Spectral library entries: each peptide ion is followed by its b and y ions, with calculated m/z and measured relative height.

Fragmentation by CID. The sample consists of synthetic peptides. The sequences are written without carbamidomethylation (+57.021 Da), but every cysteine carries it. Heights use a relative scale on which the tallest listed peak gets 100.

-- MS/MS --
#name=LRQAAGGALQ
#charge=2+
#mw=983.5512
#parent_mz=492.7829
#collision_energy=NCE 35
idx	ProductMz	Relative	ion
1	147.076	14	y1
2	260.160	14	y2
3	331.198	10	y3
4	363.206	10	b8^2+
5	398.251	10	b3
6	419.748	14	b9^2+
7	436.241	5	y9^2+
8	445.241	19	y5
9	469.288	19	b4
10	516.278	10	y6
11	540.325	19	b5
12	597.347	10	b6
13	654.368	10	b7
14	715.373	5	y8
15	725.405	43	b8
16	838.489	100	b9

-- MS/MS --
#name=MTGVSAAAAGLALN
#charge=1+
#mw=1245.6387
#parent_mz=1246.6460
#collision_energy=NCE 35
idx	ProductMz	Relative	ion
1	618.292	5	b7
2	629.362	4	y7
3	689.329	4	b8
4	700.399	6	y8
5	760.366	11	b9
6	771.436	3	y9
7	817.387	6	b10
8	930.471	39	b11
9	1001.508	51	b12
10	1114.593	100	b13
11	1115.605	7	y13

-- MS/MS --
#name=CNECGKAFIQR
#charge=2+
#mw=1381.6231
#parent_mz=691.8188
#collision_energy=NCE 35
idx	ProductMz	Relative	ion
1	275.081	12	b2
2	303.178	17	y2
3	381.735	2	y6^2+
4	404.123	25	b3
5	416.262	28	y3
6	490.261	17	y8^2+
7	554.782	14	y9^2+
8	563.330	59	y4
9	564.154	27	b4
10	604.763	2	b10^2+
11	611.803	16	y10^2+
12	621.176	8	b5
13	634.367	100	y5
14	749.271	11	b6
15	762.462	13	y6
16	819.484	48	y7
17	820.308	35	b7
18	967.376	15	b8
19	979.514	55	y8
20	1080.460	13	b9
21	1108.557	22	y9
22	1208.519	10	b10